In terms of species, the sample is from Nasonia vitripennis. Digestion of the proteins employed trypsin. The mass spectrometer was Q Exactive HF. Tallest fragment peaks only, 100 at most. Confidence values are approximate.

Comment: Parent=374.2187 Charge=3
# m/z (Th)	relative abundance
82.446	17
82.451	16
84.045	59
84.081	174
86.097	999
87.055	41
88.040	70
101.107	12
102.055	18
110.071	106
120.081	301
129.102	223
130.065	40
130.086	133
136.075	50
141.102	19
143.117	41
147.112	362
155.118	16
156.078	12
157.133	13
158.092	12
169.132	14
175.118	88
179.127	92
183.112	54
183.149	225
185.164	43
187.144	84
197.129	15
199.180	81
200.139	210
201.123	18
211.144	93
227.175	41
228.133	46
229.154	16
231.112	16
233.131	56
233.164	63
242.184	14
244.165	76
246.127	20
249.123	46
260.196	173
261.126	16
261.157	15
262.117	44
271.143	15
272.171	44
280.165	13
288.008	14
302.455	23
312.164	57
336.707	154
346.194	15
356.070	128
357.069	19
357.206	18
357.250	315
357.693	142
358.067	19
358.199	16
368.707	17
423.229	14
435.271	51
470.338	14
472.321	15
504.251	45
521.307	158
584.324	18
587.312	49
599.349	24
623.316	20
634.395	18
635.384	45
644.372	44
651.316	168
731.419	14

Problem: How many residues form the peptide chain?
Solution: 9 amino acid residues.

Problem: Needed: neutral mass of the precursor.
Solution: 1119.634 Da, found by subtracting 1.00728 from the m/z and multiplying the difference by 3.

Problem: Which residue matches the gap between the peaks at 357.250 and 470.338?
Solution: Gap: 113.088 | Match: leucine or isoleucine (L/I) | Residue mass: 113.084

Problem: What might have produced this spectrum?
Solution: M(ox)LKDFIPLK
Confidence: 99%

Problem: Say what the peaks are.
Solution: y1 (147.11); y2 (260.20); y3 (357.25); y3++ (179.13); y4 (470.34); b2 (261.13); b4 (504.25); b5 (651.32); y1-H2O (129.10); y1-NH3 (130.09); y2-H2O (242.18); y6-NH3++ (358.20); b2-CH4SO (197.13); a2 (233.13); a5 (623.32); int(IP-CO) (183.15); int(IP) (211.14); int(FI-CO) (233.16); int(FI) (261.16); immonium K-NH3 (84.08); immonium L/I (86.10); immonium D (88.04); immonium K (101.11); immonium F (120.08)

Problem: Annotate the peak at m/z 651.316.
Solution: The peak at m/z 651.316 comes from b5, that is, the first 5 residues (MLKDF), charge 1+.

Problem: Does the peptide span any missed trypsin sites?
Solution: Missed after K3; count 1.

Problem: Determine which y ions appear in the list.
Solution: y1, y2, y3 and y4.

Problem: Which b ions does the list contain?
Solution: b2, b4 and b5.